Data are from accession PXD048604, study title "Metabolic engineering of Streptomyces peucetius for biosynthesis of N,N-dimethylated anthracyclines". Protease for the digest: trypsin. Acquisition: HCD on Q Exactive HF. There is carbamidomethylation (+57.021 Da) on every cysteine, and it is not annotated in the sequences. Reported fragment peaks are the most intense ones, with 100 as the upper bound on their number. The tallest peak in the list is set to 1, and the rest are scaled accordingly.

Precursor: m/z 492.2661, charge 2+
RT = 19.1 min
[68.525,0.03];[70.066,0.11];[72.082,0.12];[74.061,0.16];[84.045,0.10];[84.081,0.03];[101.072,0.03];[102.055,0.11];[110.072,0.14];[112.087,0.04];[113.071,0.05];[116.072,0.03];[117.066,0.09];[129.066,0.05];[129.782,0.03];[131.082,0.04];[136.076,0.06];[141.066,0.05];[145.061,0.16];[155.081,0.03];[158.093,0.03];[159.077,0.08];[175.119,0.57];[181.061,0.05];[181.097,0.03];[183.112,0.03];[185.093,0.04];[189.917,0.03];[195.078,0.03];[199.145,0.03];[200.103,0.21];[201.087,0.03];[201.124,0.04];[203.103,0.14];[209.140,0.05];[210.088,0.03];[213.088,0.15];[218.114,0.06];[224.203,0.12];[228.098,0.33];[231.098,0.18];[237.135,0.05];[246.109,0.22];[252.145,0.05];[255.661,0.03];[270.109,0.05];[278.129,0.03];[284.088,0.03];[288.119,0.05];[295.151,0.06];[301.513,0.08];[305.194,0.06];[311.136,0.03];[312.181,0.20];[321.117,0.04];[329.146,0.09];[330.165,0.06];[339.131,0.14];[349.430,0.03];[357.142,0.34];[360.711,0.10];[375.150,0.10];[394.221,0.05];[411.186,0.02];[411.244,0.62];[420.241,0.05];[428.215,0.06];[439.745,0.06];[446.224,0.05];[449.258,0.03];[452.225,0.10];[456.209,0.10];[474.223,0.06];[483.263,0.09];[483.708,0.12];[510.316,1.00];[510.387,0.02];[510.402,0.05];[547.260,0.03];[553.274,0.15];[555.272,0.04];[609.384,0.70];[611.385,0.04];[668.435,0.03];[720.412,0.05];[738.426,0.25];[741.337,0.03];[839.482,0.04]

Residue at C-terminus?
It is arginine (R).

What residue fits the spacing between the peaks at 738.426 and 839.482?
Observed difference: 101.056. Matching residue: threonine (T). Residue mass: 101.048.

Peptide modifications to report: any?
None.

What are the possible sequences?
SGTEVVVHR
Probability: 99%

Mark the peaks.
72.082: immonium V | 74.061: immonium T | 84.045: immonium E-H2O | 102.055: immonium E | 110.072: immonium H | 112.087: immonium R-NH3 | 117.066: a2 | 131.082: internal GT-CO | 141.066: internal GT-H2O | 145.061: b2 | 158.093: y1-NH3 | 159.077: internal GT | 175.119: y1 | 199.145: internal VV | 203.103: internal TE-CO | 209.140: internal VH-CO | 213.088: internal TE-H2O | 218.114: a3 | 228.098: b3-H2O | 231.098: internal TE | 237.135: internal VH | 246.109: b3 | 255.661: y4++ | 270.109: internal GTE-H2O | 288.119: internal GTE | 295.151: y2-NH3 | 305.194: y5++ | 312.181: y2 | 330.165: internal TEV | 357.142: b4-H2O | 360.711: y6-H2O++ | 375.150: b4 | 394.221: y3-NH3 | 411.244: y3 | 420.241: y7++ | 439.745: y8-H2O++ | 446.224: a5 | 456.209: b5-H2O | 474.223: b5 | 483.263: prec-H2O++ | 510.316: y4 | 609.384: y5 | 720.412: y6-H2O | 738.426: y6 | 839.482: y7

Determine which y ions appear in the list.
y1, y2, y3, y4, y5, y6 and y7.